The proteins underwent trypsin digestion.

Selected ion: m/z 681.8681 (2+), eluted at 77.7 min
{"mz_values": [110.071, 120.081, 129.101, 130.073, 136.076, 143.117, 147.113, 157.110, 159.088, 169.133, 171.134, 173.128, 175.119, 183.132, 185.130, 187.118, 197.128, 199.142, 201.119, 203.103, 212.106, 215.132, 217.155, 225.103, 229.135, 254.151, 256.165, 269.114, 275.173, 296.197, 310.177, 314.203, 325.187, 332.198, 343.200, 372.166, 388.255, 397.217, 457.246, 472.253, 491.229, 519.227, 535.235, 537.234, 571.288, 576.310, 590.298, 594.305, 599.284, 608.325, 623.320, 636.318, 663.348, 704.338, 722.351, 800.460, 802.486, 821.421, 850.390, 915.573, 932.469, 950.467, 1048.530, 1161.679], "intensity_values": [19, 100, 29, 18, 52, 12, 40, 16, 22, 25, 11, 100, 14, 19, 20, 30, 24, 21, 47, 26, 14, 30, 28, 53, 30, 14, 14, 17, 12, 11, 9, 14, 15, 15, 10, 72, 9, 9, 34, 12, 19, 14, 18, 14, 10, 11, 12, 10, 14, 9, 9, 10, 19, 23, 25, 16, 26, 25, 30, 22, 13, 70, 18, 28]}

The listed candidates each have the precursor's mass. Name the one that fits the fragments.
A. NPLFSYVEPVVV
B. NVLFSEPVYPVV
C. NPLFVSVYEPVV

A, sequence NPLFSYVEPVVV.

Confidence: 0.98
What each peak is: 120.081 Imm-F; 950.467 b8; 136.076 Imm-Y; 217.155 y2; 821.421 b7; 722.351 b6; 704.338 b6-H2O; 325.187 b3; 212.106 b2; 472.253 b4; 296.197 int PVV